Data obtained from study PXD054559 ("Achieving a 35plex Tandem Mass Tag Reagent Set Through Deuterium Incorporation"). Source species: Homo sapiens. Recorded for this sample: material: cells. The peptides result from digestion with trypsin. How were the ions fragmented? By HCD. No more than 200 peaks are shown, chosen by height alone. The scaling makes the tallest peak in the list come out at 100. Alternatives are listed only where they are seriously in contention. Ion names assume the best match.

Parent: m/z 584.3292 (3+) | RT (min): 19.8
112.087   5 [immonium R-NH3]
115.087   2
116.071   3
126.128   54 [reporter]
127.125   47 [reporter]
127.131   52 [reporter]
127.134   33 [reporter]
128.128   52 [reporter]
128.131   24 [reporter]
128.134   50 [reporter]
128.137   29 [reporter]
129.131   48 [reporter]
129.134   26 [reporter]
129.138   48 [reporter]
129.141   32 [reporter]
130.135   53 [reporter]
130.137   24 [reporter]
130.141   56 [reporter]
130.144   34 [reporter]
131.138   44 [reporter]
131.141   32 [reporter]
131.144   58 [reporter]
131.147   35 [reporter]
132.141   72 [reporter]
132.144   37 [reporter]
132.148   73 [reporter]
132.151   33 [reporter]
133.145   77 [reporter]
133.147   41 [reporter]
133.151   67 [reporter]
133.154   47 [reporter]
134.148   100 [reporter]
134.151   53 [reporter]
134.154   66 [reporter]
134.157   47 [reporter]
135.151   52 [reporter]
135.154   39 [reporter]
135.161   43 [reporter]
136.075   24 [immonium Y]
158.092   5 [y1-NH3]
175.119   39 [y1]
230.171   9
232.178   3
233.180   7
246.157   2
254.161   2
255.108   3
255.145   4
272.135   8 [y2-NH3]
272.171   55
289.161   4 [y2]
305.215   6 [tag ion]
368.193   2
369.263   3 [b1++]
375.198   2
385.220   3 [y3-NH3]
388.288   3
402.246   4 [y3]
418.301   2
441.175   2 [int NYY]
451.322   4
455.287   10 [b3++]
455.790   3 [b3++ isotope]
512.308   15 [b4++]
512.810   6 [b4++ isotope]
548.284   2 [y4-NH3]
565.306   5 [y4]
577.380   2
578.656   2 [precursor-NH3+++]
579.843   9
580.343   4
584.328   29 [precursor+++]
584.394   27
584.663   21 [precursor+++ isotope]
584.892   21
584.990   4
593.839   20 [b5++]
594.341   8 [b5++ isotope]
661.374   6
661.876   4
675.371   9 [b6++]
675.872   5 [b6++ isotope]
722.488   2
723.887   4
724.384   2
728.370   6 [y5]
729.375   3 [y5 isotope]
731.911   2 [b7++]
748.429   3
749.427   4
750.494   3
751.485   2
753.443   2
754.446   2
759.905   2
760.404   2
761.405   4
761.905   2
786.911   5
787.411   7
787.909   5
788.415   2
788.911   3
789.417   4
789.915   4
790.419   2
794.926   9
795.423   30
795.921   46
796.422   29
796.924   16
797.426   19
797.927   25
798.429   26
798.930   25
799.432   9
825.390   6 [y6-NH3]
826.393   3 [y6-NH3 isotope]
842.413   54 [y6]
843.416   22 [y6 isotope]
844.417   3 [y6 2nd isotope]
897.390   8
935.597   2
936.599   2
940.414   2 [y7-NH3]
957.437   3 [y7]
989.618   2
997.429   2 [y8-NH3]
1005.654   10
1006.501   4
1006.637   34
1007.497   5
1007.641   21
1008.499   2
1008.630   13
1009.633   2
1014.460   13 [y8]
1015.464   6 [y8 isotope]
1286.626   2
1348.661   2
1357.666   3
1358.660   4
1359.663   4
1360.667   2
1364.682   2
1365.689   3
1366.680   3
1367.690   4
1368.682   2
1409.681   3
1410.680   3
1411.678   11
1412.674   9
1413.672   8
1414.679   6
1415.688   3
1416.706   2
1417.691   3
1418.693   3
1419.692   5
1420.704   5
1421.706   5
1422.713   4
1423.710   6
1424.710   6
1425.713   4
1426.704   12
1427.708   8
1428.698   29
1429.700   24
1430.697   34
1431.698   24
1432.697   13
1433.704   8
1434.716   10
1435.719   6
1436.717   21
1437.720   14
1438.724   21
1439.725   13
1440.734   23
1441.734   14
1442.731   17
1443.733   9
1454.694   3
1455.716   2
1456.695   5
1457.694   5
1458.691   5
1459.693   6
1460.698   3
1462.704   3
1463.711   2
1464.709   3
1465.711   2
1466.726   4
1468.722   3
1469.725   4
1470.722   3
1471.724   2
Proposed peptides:
  [+304.2071]-K[+304.2071]GDNYYLNR (99%)
Formula: C66[13C]14H125N17[15N]4O22 | Calculated mass: 1749.9659 Da | Bond coverage: 8 of 8 | Protein's organism: Homo sapiens | Order taken from the database: none